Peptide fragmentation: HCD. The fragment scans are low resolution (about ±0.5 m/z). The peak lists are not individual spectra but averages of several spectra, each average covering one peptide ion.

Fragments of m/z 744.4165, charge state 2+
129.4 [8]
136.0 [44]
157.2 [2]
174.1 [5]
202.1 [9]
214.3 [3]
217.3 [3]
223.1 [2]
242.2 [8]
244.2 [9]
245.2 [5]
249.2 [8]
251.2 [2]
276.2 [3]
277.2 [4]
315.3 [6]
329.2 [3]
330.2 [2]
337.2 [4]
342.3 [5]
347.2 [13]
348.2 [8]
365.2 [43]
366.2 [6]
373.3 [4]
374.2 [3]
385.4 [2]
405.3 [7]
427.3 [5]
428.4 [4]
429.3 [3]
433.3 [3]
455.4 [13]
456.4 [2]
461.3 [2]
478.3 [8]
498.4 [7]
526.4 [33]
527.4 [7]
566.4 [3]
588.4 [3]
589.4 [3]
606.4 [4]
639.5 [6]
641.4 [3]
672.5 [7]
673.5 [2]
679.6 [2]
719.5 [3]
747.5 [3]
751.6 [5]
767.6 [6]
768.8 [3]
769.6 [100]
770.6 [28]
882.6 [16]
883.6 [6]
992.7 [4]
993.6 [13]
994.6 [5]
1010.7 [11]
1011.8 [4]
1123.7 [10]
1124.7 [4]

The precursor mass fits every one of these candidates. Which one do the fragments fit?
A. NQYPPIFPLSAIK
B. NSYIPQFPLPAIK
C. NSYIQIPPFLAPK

Which one? C, NSYIQIPPFLAPK.

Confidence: 0.99
Labelled peaks: 136.0 = immonium Y, 174.1 = a(2), 202.1 = b(2), 244.2 = y(2), 315.3 = y(3), 337.2 = a(3), 347.2 = b(3)-H2O, 365.2 = b(3), 366.2 = b(3) M+1, 385.4 = y(7)(2+), 428.4 = y(4), 461.3 = b(4)-NH3, 478.3 = b(4), 588.4 = b(5)-H2O, 589.4 = b(5)-NH3, 606.4 = b(5), 672.5 = y(6), 673.5 = y(6) M+1, 719.5 = b(6), 751.6 = y(7)-H2O, 769.6 = y(7), 770.6 = y(7) M+1, 882.6 = y(8), 883.6 = y(8) M+1, 992.7 = y(9)-H2O, 993.6 = y(9)-NH3, 994.6 = y(9)-NH3 M+1, 1010.7 = y(9), 1011.8 = y(9) M+1, 1123.7 = y(10), 1124.7 = y(10) M+1